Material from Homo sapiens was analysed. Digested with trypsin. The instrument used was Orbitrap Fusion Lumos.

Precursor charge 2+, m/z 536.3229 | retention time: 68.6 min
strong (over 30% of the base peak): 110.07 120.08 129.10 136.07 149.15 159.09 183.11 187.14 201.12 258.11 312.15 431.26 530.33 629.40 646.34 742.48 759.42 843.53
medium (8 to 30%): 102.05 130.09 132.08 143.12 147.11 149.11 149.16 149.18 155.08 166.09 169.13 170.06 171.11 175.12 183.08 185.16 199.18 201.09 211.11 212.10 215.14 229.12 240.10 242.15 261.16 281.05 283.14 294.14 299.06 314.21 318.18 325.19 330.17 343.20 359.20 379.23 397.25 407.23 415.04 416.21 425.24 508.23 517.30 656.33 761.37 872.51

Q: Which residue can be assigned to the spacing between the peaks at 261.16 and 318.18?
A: Subtraction gives 57.02, which matches the residue mass of glycine (G) (57.02).

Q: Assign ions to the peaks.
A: 147.11 = y1 +K | 261.16 = y2 +N | 318.18 = y3 +G | 431.26 = y4 +L | 530.33 = y5 +V | 629.40 = y6 +V | 742.48 = y7 +I | 843.53 = y8 +T | 229.12 = b2 +EV | 330.17 = b3 +T | 129.10 = y1-H2O | 130.09 = y1-NH3 | 211.11 = b2-H2O | 312.15 = b3-H2O | 425.24 = b4-H2O | 102.05 = a1 | 201.12 = a2 | 314.21 = VTI internal

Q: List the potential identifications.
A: EVTIVVLGNK
Confidence in the match: very strong

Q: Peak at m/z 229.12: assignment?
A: At m/z 229.12: b2, corresponding to the first 2 residues (EV), charge 1+.

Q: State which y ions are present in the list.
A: y1, y2, y3, y4, y5, y6, y7 and y8.

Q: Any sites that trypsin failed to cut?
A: None.

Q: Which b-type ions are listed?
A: b2 and b3.